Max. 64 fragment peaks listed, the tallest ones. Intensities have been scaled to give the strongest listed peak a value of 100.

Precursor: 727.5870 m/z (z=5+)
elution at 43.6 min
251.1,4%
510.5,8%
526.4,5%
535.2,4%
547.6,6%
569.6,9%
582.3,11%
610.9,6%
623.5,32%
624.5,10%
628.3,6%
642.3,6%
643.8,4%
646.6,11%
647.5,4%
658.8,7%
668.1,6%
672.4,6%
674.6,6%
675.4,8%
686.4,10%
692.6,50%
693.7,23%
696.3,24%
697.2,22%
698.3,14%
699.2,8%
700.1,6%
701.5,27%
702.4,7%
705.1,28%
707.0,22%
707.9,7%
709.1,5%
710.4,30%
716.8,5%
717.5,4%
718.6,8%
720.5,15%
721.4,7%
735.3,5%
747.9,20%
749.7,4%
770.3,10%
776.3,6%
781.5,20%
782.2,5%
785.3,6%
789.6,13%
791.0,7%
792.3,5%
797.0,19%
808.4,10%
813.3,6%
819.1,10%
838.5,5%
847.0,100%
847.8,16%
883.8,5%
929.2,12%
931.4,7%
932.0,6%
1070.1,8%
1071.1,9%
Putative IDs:
  LHNLNQESDLKTPGPKPGPAPPVPENELKPGFSK via the M+1 peak (80%)
  LHNLNQESDLKTPGPKPGPAPPVPEN(deam)ELKPGFSK (5%)
Either deamidation, or the instrument picked a heavier isotope.
Neutral mass: 3632.899 Da (M+1 peak)
Fragment assignments, taking the likeliest candidate: b2+ = 251.1, b9++ = 526.4, y5+ = 535.2, y11++ = 623.5, y20+++ = 696.3, b6+ = 720.5, b23+++ = 797.0, y27+++ = 929.2

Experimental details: Proteins were cut into peptides with trypsin. Fragmentation: CID. Fragment tolerance: 0.5 m/z.